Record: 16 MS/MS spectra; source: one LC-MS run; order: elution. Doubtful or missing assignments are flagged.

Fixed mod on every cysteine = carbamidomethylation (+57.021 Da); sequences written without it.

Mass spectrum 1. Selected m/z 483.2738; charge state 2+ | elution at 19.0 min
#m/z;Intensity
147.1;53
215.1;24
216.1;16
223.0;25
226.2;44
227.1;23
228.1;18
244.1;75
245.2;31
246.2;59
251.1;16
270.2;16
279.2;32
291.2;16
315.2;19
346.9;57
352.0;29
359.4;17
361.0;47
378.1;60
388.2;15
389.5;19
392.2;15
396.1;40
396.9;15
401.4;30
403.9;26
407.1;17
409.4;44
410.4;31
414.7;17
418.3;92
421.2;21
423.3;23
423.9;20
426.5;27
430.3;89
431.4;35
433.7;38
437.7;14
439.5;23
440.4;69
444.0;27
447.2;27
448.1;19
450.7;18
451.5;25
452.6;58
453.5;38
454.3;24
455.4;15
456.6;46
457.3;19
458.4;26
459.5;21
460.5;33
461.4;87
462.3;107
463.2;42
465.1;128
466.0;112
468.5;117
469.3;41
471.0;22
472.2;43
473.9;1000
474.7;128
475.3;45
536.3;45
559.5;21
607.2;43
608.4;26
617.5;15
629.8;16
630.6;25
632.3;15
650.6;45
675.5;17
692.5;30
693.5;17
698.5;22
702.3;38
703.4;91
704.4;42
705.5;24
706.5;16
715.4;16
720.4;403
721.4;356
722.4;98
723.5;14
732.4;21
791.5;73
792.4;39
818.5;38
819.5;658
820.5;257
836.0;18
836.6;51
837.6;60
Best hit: SYREALVK [98%]
Assigned peaks:
- y1 +K, 147.1
- y2 +V, 246.2
- y4 +AL, 430.3
- b4, 536.3
- b5 +A, 607.2
- b6 +L, 720.4
- b7 +V, 819.5
- b6-18, 702.3
- b6-17, 703.4
- a2, 223.0
- precursor-18^2+, 473.9
- y4 13C, 431.4
- b6-17 13C, 704.4
- b7 13C, 820.5

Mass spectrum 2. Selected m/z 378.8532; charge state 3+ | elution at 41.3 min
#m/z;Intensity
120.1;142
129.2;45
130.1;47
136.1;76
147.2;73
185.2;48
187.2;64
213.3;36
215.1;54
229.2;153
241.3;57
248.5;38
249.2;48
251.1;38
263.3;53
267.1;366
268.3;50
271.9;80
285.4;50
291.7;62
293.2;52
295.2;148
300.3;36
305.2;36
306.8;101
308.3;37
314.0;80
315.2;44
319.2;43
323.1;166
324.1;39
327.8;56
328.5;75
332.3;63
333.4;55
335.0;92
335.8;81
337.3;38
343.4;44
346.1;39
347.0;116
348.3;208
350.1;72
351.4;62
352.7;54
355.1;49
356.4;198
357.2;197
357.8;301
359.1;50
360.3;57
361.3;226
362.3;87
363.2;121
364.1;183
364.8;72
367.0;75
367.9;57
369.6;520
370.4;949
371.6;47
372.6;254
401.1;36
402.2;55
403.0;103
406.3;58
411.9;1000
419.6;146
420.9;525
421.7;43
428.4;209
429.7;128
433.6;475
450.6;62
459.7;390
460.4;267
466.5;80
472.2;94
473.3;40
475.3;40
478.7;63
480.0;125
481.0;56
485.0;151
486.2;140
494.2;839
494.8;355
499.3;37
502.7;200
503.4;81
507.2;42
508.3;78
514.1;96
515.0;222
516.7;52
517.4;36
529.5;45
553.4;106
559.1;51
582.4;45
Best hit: FFEEYSGKK [99%]
Assigned peaks:
- y3 +GKK, 332.3
- y6^2+ +EYS, 356.4
- y7^2+ +E, 420.9
- y8^2+ +F, 494.2
- b2 +FF, 295.2
- b4 +EE, 553.4
- a2, 267.1
- imm F, 120.1
- imm Y, 136.1

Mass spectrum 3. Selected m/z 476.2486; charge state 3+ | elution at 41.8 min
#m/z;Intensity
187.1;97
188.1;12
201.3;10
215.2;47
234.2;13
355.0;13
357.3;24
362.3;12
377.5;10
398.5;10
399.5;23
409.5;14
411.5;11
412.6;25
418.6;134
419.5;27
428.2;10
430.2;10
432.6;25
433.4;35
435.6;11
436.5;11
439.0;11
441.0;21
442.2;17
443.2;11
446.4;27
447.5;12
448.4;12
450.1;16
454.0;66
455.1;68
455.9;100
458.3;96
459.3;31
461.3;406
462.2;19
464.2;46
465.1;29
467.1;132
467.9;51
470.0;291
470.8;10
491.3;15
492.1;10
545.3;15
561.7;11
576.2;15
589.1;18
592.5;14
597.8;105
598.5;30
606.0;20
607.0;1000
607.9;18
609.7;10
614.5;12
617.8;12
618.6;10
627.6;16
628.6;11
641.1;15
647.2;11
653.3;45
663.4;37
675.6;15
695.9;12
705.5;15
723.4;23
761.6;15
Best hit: TIGRFGSYAPTEK [65%]
Assigned peaks:
- y11^2+, 607.0
- y12^2+ +I, 663.4
- b2 +TI, 215.2
- y11-18^2+, 597.8
- a2, 187.1

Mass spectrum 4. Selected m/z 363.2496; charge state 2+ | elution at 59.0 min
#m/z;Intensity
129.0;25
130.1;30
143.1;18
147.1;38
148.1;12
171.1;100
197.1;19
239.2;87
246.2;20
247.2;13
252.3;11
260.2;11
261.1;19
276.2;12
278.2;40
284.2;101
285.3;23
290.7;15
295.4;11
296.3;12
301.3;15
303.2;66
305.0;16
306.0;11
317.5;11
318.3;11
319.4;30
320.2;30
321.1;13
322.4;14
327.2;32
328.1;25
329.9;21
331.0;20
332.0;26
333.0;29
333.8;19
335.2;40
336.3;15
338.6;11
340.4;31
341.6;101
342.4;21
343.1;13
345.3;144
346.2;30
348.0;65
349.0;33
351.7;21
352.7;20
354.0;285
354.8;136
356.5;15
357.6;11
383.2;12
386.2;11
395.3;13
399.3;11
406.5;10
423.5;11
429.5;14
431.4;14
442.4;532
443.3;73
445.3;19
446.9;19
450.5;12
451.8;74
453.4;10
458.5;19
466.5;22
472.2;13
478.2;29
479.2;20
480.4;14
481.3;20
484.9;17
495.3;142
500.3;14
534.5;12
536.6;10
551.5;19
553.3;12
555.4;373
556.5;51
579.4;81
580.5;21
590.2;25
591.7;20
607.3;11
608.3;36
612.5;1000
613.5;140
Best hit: IGLPVVK [99%]
Assigned peaks:
- y1 +K, 147.1
- y3 +VV, 345.3
- y4 +P, 442.4
- y5 +L, 555.4
- y6 +G, 612.5
- b2 +IG, 171.1
- b3 +L, 284.2
- b6 +PVV, 579.4
- y1-17, 130.1
- precursor-18^2+, 354.0
- y4 13C, 443.3
- y5 13C, 556.5
- b6 13C, 580.5
- y6 13C, 613.5

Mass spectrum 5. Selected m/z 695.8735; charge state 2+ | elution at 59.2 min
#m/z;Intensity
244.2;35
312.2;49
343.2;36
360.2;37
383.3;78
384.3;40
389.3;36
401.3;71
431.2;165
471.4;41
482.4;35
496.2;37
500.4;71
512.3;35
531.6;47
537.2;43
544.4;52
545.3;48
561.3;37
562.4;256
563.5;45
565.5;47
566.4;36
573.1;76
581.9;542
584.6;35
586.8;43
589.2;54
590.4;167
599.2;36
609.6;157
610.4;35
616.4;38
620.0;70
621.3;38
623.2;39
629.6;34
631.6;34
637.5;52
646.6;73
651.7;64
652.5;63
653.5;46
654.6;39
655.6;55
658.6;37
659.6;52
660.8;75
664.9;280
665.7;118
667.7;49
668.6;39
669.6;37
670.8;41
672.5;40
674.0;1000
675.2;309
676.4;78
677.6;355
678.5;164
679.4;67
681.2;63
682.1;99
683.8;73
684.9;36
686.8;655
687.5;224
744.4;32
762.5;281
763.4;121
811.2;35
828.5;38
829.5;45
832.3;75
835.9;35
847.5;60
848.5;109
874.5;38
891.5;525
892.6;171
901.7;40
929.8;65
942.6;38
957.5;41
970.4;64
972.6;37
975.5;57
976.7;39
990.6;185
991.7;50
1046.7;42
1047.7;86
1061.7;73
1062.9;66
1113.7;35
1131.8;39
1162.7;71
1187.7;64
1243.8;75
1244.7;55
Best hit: VETAVESLMARGK [99%]
Assigned peaks:
- y3 +RGK, 360.2
- y4 +A, 431.2
- y5 +M, 562.4
- y7 +SL, 762.5
- y8 +E, 891.5
- y9 +V, 990.6
- y10 +A, 1061.7
- y11 +T, 1162.7
- y11^2+, 581.9
- b4, 401.3
- b5 +V, 500.4
- b8 +ESL, 829.5
- b11 +MAR, 1187.7
- y3-17, 343.2
- y7-18, 744.4
- y9-18, 972.6
- b3-18, 312.2
- b4-18, 383.3
- b9-18, 942.6
- precursor-18^2+, 686.8
- y5 13C, 563.5
- y7 13C, 763.4
- y8 13C, 892.6
- y9 13C, 991.7

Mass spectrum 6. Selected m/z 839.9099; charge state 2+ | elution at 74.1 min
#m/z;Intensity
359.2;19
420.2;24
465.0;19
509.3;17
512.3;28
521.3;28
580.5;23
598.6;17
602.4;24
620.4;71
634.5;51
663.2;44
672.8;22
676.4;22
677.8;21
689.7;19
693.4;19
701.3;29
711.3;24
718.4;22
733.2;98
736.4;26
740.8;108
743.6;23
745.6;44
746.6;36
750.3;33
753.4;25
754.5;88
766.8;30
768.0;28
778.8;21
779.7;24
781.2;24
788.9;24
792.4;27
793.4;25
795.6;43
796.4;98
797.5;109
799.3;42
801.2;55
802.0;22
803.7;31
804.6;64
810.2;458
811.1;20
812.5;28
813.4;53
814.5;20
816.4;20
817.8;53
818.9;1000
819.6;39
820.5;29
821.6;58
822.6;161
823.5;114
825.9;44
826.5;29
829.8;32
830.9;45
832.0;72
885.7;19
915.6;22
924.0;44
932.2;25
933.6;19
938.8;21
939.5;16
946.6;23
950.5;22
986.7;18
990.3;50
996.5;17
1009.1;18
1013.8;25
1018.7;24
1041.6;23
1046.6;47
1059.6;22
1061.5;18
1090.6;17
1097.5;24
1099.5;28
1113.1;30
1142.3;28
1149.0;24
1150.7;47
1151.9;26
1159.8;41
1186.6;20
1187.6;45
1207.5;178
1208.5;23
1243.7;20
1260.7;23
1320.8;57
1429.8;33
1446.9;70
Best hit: VVCIGCGVTIQTEDK [90%]
Assigned peaks:
- y5, 620.4
- y6 +I, 733.2
- y10, 1150.7
- y11 +G, 1207.5
- y12 +I, 1320.8
- y13^2+ +C, 740.8
- b9, 946.6
- b10 +I, 1059.6
- b11 +Q, 1187.6
- y5-18, 602.4
- y8-18, 915.6
- b10-18, 1041.6
- y11 13C, 1208.5

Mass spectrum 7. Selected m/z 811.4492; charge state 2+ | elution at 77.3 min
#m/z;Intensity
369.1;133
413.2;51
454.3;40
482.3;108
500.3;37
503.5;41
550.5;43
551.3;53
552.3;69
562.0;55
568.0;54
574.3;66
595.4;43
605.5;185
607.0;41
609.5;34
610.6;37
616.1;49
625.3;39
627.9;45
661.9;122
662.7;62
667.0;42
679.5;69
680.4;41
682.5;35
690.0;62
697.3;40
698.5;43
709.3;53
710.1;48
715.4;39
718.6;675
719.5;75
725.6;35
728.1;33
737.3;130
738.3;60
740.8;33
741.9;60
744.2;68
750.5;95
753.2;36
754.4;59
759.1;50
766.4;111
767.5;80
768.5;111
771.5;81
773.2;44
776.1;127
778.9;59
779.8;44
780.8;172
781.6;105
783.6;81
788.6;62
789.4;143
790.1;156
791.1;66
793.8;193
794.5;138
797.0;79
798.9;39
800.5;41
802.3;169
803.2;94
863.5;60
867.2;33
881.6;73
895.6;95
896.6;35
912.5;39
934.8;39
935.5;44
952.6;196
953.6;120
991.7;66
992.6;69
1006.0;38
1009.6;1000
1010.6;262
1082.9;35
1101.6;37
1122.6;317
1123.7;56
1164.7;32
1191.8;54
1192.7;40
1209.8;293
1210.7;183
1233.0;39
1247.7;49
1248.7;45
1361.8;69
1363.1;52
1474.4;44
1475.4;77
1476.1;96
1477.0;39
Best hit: ADLISIGGGTYARSLK [99%]
Assigned peaks:
- y4, 503.5
- y5 +A, 574.3
- y6 +Y, 737.3
- y8 +GT, 895.6
- y9 +G, 952.6
- y10 +G, 1009.6
- y11 +I, 1122.6
- y12 +S, 1209.8
- y12^2+, 605.5
- y13^2+ +I, 661.9
- y14^2+ +L, 718.6
- y15^2+ +D, 776.1
- b4, 413.2
- b5 +S, 500.3
- y10-17, 992.6
- y12-18, 1191.8
- b5-18, 482.3
- b6-18, 595.4
- b9-18, 766.4
- b12-18, 1101.6
- precursor-18^2+, 802.3
- y6 13C, 738.3
- y8 13C, 896.6
- y9 13C, 953.6
- y10 13C, 1010.6
- y11 13C, 1123.7
- y12 13C, 1210.7

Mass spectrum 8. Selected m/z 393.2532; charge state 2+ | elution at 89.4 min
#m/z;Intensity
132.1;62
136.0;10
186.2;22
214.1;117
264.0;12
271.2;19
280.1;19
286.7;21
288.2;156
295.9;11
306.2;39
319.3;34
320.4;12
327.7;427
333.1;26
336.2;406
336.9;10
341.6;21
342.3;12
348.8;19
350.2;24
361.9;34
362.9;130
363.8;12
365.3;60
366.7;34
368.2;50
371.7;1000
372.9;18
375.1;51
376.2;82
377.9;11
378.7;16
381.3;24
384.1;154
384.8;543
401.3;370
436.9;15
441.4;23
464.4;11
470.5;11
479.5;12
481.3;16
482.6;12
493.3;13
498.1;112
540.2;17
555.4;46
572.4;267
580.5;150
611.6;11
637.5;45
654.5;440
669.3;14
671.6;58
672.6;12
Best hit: NAKAILR [30%]
Assigned peaks:
- y2 +LR, 288.2
- y3 +I, 401.3
- y6 +AKA, 671.6
- y6^2+, 336.2
- b2 +NA, 186.2
- b5 +KAI, 498.1
- b4-17, 368.2
- y6 13C, 672.6

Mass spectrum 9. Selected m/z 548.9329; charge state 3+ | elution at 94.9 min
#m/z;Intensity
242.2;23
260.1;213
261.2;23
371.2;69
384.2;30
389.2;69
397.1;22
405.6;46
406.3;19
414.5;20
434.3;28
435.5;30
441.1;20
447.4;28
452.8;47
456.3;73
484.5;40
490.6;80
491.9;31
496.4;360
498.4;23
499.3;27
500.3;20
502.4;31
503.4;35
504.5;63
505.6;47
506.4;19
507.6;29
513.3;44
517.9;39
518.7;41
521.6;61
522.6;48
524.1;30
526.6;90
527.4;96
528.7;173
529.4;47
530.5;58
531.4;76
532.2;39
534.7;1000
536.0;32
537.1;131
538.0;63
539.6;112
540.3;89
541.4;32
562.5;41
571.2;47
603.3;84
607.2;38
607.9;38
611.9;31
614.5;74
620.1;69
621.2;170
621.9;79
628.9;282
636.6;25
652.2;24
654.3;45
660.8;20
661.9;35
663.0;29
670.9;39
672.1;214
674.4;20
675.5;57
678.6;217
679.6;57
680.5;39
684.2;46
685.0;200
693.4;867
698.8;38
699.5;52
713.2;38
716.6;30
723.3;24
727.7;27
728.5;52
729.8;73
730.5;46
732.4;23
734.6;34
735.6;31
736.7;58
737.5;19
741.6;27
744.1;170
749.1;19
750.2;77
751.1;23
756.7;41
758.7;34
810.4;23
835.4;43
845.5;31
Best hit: unidentified

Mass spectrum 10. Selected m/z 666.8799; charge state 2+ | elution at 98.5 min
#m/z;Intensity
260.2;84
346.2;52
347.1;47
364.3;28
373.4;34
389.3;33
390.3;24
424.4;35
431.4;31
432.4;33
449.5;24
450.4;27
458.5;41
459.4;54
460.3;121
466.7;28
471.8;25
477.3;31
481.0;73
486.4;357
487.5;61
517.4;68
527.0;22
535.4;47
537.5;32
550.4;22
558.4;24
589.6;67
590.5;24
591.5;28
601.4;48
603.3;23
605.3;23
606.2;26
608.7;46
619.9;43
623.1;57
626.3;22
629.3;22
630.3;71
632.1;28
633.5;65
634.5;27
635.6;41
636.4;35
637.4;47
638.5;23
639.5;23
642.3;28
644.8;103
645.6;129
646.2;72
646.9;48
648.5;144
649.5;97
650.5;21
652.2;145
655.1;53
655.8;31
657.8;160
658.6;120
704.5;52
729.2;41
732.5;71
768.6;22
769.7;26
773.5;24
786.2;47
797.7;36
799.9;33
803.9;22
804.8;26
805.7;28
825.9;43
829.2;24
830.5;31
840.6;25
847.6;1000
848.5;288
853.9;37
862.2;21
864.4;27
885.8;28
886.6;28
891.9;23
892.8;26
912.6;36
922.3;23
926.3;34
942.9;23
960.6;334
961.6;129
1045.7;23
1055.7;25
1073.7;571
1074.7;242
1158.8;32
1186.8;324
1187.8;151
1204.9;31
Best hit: REAEFVDLLIK [60%]
Assigned peaks:
- y2 +IK, 260.2
- y3 +L, 373.4
- y7, 847.6
- b5, 633.5
- b6 +V, 732.5
- b8 +DL, 960.6
- b9 +L, 1073.7
- b10 +I, 1186.8
- b9-18, 1055.7
- y4 or b4, 486.4
- precursor-18^2+, 657.8
- b5 13C, 634.5
- y7 13C, 848.5
- b8 13C, 961.6
- b9 13C, 1074.7
- b10 13C, 1187.8

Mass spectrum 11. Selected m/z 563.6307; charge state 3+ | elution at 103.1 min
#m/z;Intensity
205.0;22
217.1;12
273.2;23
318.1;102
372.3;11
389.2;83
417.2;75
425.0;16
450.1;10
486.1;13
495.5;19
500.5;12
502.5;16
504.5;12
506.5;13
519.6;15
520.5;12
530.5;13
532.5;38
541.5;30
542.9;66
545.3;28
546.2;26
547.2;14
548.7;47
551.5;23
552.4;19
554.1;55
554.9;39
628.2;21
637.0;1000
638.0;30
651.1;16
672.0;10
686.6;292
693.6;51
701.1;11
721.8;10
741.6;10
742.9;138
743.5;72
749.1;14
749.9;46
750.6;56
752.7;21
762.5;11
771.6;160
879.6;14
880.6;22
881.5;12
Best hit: FGLVPADTFFYQKR [95%]
Assigned peaks:
- y10^2+, 637.0
- y11^2+ +V, 686.6
- y12^2+ +L, 742.9
- y13^2+ +G, 771.6
- b2 +FG, 205.0
- b3 +L, 318.1
- b4 +V, 417.2
- a4, 389.2

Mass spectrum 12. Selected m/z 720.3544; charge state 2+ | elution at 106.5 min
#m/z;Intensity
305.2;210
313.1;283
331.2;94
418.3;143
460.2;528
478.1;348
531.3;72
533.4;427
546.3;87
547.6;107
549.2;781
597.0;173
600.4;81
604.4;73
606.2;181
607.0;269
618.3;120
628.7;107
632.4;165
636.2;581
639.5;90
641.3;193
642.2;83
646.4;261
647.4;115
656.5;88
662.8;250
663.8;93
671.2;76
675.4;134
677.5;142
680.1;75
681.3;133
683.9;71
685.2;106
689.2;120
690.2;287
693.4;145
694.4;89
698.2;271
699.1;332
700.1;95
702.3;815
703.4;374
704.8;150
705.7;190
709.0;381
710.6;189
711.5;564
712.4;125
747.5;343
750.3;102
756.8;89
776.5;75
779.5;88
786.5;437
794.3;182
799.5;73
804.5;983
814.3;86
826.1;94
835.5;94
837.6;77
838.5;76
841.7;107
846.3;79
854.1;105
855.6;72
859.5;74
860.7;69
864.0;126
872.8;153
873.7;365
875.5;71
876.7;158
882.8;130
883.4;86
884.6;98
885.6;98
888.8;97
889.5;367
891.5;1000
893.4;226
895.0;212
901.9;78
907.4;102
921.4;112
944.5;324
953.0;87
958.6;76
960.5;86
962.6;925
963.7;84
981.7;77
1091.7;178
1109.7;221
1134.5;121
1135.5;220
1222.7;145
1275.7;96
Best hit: no reliable match

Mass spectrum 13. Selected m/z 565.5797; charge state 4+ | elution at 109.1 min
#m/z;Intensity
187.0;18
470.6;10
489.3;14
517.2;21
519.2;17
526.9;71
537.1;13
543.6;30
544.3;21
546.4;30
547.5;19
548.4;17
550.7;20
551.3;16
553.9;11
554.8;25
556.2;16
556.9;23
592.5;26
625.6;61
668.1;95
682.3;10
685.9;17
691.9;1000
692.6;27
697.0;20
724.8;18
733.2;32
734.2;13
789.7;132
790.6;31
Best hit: SVAQVILRWDLQHGVVTIPK [99%]
Assigned peaks:
- y10^2+, 546.4
- y13^3+ +RWD, 517.2
- y14^3+ +L, 554.8
- y15^3+ +I, 592.5
- y16^3+ +V, 625.6
- y17^3+ +Q, 668.1
- y18^3+ +A, 691.9

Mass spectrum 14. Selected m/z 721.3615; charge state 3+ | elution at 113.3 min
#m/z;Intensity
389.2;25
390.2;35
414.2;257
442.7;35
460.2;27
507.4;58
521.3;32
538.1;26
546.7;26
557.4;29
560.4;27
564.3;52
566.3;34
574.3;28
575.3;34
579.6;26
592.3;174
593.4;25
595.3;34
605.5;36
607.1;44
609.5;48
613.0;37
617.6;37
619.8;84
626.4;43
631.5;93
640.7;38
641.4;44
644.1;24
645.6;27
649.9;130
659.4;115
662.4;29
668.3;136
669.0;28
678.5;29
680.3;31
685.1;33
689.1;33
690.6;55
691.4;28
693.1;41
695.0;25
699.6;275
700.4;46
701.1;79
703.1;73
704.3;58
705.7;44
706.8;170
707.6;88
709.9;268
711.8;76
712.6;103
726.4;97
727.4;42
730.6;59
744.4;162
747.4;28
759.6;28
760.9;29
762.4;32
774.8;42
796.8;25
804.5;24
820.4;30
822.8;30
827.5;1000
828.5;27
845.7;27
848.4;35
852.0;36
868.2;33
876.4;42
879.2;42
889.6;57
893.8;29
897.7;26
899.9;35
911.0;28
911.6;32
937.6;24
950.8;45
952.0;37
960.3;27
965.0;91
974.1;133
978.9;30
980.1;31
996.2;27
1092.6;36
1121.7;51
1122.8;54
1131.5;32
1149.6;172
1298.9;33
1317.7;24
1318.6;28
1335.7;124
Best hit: NTPFNGISCTGWPVATIAAGK [99%]
Assigned peaks:
- y6, 560.4
- y7 +A, 631.5
- y8 +V, 730.6
- y9 +P, 827.5
- y9^2+, 414.2
- y10^2+ +W, 507.4
- y14^2+, 709.9
- y19^2+, 974.1
- b4, 460.2
- b5 +N, 574.3
- b7 +GI, 744.4
- b10 +SCT, 1092.6
- b11 +G, 1149.6
- b12 +W, 1335.7
- b12^2+, 668.3
- y8-18, 712.6
- b7-18, 726.4
- b12-18^2+, 659.4
- y9 13C, 828.5

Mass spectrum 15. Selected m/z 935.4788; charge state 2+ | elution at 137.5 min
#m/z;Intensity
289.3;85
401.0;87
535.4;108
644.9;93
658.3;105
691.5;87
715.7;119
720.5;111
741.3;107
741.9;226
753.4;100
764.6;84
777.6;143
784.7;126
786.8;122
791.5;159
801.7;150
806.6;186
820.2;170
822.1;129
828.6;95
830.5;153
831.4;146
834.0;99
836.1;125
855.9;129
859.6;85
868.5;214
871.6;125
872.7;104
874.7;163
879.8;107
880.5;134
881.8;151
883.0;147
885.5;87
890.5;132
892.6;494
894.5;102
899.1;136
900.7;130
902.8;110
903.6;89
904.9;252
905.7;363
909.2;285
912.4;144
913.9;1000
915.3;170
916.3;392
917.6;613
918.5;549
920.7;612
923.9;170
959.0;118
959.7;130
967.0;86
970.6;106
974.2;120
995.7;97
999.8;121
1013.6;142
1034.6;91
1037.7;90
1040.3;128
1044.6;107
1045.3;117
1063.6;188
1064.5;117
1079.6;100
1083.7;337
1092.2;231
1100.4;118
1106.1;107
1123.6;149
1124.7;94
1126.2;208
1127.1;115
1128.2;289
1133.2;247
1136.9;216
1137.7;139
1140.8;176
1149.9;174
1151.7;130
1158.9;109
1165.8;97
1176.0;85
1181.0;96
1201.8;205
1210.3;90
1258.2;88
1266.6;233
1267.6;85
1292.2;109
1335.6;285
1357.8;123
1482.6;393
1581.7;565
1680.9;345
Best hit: none found

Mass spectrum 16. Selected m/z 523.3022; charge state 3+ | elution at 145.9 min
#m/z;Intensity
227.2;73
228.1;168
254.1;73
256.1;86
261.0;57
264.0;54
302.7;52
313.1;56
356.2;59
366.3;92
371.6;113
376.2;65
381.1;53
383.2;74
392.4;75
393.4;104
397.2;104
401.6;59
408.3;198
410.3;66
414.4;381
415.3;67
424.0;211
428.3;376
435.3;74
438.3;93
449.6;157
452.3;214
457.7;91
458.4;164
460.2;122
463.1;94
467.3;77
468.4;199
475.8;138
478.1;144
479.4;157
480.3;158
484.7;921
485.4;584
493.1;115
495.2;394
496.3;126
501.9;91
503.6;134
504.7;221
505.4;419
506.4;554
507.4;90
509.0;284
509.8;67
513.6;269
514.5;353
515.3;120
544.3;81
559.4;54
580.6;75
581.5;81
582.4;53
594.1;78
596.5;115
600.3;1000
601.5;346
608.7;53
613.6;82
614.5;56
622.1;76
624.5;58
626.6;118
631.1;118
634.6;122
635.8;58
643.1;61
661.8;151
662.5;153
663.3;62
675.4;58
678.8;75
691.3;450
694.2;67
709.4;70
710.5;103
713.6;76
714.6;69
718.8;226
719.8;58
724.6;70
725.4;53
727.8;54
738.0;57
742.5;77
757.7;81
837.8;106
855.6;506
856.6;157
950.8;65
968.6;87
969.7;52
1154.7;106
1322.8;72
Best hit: IVSVTLELLGEPALN [90%]
Assigned peaks:
- y4, 414.4
- y6 +GE, 600.3
- y7 +L, 713.6
- b6, 613.6
- b7 +E, 742.5
- b8 +L, 855.6
- b8^2+, 428.3
- b9 +L, 968.6
- b9^2+, 484.7
- b10^2+ +G, 513.6
- b11 +E, 1154.7
- b12^2+ +P, 626.6
- b13 +A, 1322.8
- b14^2+ +L, 718.8
- y4-17, 397.2
- b10-18^2+, 504.7
- y4 13C, 415.3
- b8 13C, 856.6
- b9 13C, 969.7

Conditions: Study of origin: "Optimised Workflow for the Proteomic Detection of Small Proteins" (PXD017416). The analysed material came from Bacillus subtilis subsp. subtilis str. 168. The sample: strain: 168 trp+; material: cells; extract: Lys-C digest; method: LTQ Orbitrap Elite, CID. Fragmentation type: CID. Fragment tolerance: 0.5 m/z.